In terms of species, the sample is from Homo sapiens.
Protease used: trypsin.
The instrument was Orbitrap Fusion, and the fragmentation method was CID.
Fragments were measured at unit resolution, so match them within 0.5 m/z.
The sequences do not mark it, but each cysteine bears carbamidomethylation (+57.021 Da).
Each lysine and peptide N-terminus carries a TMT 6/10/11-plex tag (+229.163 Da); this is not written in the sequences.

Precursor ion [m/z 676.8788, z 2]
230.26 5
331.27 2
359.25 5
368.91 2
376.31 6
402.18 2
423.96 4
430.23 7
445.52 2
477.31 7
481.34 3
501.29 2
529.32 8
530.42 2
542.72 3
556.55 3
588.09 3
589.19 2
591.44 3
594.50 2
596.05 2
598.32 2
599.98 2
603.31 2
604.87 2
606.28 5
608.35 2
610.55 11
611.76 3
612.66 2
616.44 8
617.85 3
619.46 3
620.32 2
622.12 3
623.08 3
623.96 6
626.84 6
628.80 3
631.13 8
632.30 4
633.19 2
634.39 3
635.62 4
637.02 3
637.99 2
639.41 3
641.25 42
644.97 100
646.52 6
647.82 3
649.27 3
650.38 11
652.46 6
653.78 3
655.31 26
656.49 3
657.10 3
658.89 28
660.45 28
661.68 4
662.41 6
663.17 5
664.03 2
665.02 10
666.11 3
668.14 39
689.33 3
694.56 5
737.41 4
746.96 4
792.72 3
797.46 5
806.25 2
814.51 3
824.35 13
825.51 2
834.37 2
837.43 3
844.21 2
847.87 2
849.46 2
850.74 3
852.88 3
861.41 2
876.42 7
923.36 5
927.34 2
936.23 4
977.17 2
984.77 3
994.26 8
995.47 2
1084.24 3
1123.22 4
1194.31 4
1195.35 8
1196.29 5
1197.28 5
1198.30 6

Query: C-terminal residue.
The residue is lysine (K).

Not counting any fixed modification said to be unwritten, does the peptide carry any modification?
None.

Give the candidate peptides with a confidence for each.
#1 EAVSMETK 0.99

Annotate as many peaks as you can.
331.27: a1, 376.31: y1, 402.18: a2, 430.23: b2, 477.31: y2, 501.29: a3, 529.32: b3, 530.42: b3+i, 598.32: b4-18, 606.28: y3, 668.14: precursor-18^2, 737.41: y4, 824.35: y5, 825.51: y5+i, 876.42: b6

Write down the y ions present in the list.
y1, y2, y3, y4 and y5.

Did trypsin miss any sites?
None present.